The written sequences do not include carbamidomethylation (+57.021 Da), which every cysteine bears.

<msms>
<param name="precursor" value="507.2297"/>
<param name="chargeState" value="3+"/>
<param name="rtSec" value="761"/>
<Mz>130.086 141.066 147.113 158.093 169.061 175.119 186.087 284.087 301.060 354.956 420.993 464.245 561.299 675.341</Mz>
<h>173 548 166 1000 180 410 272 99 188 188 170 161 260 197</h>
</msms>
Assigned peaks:
m/z 175.119: y1 +R
m/z 464.245: y4 +STT
m/z 561.299: y5 +P
m/z 675.341: y6 +N
m/z 186.087: b2 +NA
m/z 169.061: b2-NH3
m/z 284.087: b3-NH3
m/z 158.093: a2
Best candidate: NADSADRDNPSTTR, probable, 90%
Elemental formula: C57H94N22O27 | Calculated monoisotopic mass: 1518.6659 Da | Explained intensity: 64% | Bonds covered: 5 of 13 | Taxon: Equus caballus | Measured neutral mass: 1518.667 Da | Order not fixed by the main ion series: N1-A2, D3-D8, S11-T13

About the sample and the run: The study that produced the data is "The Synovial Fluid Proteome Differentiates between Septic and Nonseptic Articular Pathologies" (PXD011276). This sample is of Equus caballus origin. Recorded for this sample: material: synovial fluid; health: healthy; collection: post mortem, abattoir; extract: ProteoMiner low-abundance protein enrichment, on-bead tryptic digest. The proteins had been digested by trypsin. The mass spectrometer was Q Exactive.